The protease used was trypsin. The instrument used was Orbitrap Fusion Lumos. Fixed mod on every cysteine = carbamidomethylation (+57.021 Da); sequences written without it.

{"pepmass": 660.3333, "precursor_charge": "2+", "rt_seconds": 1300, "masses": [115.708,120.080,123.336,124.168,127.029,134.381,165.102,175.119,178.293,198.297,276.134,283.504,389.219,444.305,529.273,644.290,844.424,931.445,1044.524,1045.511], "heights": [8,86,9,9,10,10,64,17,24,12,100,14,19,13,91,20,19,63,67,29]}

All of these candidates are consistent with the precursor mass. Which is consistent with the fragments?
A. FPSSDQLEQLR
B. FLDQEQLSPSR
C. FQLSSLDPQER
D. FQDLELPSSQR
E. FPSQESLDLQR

Candidate C.

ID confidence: 0.99
Fragment annotation: 175.119 = y1; 529.273 = y4; 644.290 = y5; 844.424 = y7; 931.445 = y8; 1044.524 = y9; 276.134 = b2; 389.219 = b3; 120.080 = imm. F